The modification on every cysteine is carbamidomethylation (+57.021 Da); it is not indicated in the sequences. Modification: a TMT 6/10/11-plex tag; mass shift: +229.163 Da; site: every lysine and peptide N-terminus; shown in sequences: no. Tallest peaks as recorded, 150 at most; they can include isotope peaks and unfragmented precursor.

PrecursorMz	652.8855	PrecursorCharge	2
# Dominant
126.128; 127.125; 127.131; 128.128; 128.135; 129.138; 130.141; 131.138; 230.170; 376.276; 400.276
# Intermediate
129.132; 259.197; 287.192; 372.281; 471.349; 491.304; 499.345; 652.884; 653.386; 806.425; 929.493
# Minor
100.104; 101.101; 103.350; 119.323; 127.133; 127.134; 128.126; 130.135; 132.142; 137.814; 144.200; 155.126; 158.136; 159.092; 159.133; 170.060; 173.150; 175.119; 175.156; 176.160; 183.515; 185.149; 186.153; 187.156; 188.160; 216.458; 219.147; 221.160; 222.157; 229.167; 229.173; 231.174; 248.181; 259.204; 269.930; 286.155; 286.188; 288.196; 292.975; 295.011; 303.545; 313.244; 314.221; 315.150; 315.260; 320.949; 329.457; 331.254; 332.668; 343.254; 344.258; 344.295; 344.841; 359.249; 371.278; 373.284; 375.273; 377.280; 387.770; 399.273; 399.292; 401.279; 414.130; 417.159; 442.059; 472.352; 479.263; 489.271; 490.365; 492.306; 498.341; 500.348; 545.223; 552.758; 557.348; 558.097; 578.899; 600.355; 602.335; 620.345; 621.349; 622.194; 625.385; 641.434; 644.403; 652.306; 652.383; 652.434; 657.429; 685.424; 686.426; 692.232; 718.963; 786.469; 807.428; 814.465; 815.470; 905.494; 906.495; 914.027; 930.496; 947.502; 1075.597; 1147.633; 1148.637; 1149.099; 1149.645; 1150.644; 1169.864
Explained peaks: {"376.276": "y(1)", "491.304": "y(2)", "620.345": "y(3)", "806.425": "y(4)", "905.494": "y(5)", "287.192": "b(1)", "400.276": "b(2)", "499.345": "b(3)", "685.424": "b(4)", "814.465": "b(5)", "929.493": "b(6)", "359.249": "y(1)-NH3", "602.335": "y(3)-H2O", "259.197": "a(1)", "372.281": "a(2)", "471.349": "a(3)", "657.429": "a(4)", "786.469": "a(5)", "652.884": "parent++", "286.155": "internal VW", "159.092": "W immonium", "230.170": "whole tag", "126.128": "reporter", "127.125": "reporter", "127.131": "reporter", "127.133": "reporter", "127.134": "reporter", "128.126": "reporter", "128.128": "reporter", "128.135": "reporter", "129.132": "reporter", "129.138": "reporter", "130.135": "reporter", "130.141": "reporter", "131.138": "reporter", "132.142": "reporter M+1", "231.174": "whole tag M+1", "288.196": "b(1) M+1", "373.284": "a(2) M+1", "377.280": "y(1) M+1", "401.279": "b(2) M+1", "472.352": "a(3) M+1", "492.306": "y(2) M+1", "500.348": "b(3) M+1", "621.349": "y(3) M+1", "653.386": "parent++ M+1", "686.426": "b(4) M+1", "807.428": "y(4) M+1", "815.470": "b(5) M+1", "906.495": "y(5) M+1", "930.496": "b(6) M+1"}
Possible sequences:
1) GLVWEDK (99%)
Monoisotopic mass: 1303.7542 Da
Precursor mass error: +1.7 ppm
Cleavages seen: 6 of 6
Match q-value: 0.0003
Precursor neutral mass: 1303.756 Da
Stretches of unproven order: none

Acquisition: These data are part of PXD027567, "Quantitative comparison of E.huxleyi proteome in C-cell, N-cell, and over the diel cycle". Taxonomy: Emiliania huxleyi. The digest was prepared with trypsin. Fragmentation: HCD; instrument: Q Exactive HF.